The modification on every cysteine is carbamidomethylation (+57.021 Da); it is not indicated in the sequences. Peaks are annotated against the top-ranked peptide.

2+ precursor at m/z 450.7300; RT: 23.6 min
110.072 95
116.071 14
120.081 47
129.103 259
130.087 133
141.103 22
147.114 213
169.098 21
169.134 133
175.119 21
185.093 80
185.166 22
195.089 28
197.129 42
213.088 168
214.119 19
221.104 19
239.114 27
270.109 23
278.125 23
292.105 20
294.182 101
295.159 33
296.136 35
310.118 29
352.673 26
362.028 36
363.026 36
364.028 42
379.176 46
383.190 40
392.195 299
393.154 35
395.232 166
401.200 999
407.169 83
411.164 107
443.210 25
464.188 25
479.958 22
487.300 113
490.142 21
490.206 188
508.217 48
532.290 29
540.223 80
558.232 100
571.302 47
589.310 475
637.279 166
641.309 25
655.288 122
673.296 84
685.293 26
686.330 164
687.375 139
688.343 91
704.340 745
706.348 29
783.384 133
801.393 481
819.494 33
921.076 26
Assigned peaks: 147.114 -> y1 +K | 294.182 -> y2 +F | 395.232 -> y3 +T | 532.290 -> y4 +H | 589.310 -> y5 +G | 295.159 -> y5++ | 704.340 -> y6 +D | 352.673 -> y6++ | 801.393 -> y7 +P | 401.200 -> y7++ | 197.129 -> b2 +VP | 129.103 -> y1-H2O | 130.087 -> y1-NH3 | 571.302 -> y5-H2O | 686.330 -> y6-H2O | 783.384 -> y7-H2O | 392.195 -> y7-H2O++ | 169.134 -> a2 | 185.093 -> int PD-CO | 195.089 -> int GH | 213.088 -> int PD | 221.104 -> int HT-H2O | 239.114 -> int HT | 270.109 -> int PDG | 278.125 -> int GHT-H2O | 296.136 -> int GHT | 310.118 -> int DGH | 407.169 -> int PDGH | 411.164 -> int DGHT | 508.217 -> int PDGHT | 655.288 -> int PDGHTF | 110.072 -> H immonium | 120.081 -> F immonium
Candidates:
#1 VPDGHTFK	0.90
Elemental formula: C41H61N11O12
Theoretical neutral mass: 899.4501 Da
Source protein: Centrosomal protein of 76 kDa (CEP76, Q8TAP6)
Species: Homo sapiens
Precursor neutral mass: 899.445 Da
Stretches of unproven order: none

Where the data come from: Species of origin: Homo sapiens. Spectra were acquired by HCD fragmentation.